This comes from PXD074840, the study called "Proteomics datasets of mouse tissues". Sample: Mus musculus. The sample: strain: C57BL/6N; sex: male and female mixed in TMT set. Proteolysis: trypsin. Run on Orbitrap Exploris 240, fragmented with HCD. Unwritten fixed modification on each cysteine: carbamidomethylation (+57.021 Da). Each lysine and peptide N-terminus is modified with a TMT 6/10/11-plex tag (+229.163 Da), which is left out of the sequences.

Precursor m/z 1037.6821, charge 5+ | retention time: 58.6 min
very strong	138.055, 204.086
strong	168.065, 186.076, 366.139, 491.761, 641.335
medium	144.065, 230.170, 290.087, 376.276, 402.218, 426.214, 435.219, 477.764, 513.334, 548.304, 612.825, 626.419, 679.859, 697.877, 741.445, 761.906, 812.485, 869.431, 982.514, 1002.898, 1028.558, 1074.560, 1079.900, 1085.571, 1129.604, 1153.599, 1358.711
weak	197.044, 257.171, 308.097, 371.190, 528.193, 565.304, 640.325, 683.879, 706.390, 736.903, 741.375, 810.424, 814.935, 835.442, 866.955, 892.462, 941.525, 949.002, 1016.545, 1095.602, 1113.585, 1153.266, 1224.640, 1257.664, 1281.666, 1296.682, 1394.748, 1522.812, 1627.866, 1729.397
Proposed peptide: GDTHTQILEGLQFN(HexNAc4Hex5NeuGc1)LTQTSEADIHK
Assignment confidence: very likely
PTMs: an N-glycan of composition HexNAc4Hex5NeuGc1 on N14
Mass error: +0.7 ppm
Backbone bonds with an ion: 22 of 24
Measured neutral mass: 5183.374 Da
Residues the ladder does not order: G1-D2, T3-H4
Matched peaks: 376.276 y1, 513.334 y2, 257.171 y2 2+, 626.419 y3, 741.445 y4, 812.485 y5, 941.525 y6, 1028.558 y7, 1129.604 y8, 565.304 y8 2+, 1257.664 y9, 1358.711 y10, 679.859 y10 2+, 866.955 y13 2+, 402.218 b2, 640.325 b4, 741.375 b5, 371.190 b5 2+, 869.431 b6, 435.219 b6 2+, 982.514 b7, 491.761 b7 2+, 1095.602 b8, 548.304 b8 2+, 1224.640 b9, 612.825 b9 2+, 1281.666 b10, 641.335 b10 2+, 1394.748 b11, 697.877 b11 2+, 1522.812 b12, 761.906 b12 2+, 835.442 b13 2+, 892.462 b14 2+, 949.002 b15 2+, 426.214 b6-H2O 2+, 138.055 HexNAc fragment, 144.065 HexNAc fragment, 168.065 HexNAc-2H2O, 186.076 HexNAc-H2O, 204.086 HexNAc, 290.087 NeuGc-H2O, 308.097 NeuGc, 366.139 HexHexNAc, 528.193 Hex2HexNAc, 1085.571 Y0 3+, 1153.266 Y1 3+, 1627.866 Y0 2+, 1729.397 Y1 2+, 230.170 tag ion, 1153.599 Y1 3+ isotope